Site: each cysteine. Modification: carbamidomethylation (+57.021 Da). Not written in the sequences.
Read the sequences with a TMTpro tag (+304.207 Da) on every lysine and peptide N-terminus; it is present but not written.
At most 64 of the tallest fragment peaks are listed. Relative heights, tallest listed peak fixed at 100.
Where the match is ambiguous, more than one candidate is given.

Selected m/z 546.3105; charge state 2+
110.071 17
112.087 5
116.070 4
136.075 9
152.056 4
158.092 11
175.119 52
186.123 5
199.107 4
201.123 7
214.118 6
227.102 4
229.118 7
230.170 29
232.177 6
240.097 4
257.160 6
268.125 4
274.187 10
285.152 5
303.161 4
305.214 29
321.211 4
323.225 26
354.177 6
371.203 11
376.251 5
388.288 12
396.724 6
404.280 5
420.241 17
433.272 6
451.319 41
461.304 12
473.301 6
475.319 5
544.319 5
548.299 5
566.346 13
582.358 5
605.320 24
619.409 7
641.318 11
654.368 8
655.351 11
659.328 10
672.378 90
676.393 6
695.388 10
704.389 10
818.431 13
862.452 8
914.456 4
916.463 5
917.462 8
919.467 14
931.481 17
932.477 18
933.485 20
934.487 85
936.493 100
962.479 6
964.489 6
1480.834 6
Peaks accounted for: 175.119 (y1+ +R), 274.187 (y2+ +V), 544.319 (y5+ +GVN), 672.378 (y6+ +Q), 420.241 (b1+ +D), 548.299 (b2+ +Q), 605.320 (b3+ +G), 704.389 (b4+ +V), 818.431 (b5+ +N), 158.092 (y1-NH3+), 257.160 (y2-NH3+), 371.203 (y3-NH3+), 655.351 (y6-NH3+), 676.393 (a4+), 112.087 (Imm-R-NH3), 305.214 (whole tag)
Putative peptide: DQGVNVR (very strong)
Elemental formula: C39[13C]7H79N13[15N]2O15
Calculated mass: 1090.6056 Da
Cleavages seen: 6 of 6
Precursor neutral mass: 1090.606 Da
Order taken from the database: none

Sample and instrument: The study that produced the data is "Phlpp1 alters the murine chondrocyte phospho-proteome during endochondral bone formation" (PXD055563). The sample material stems from Mus musculus. The sample: material: chondrocytes; extract: total protein (unenriched); fraction: 02. Proteolytic enzyme: trypsin. The mass spectrometer was Orbitrap Fusion Lumos.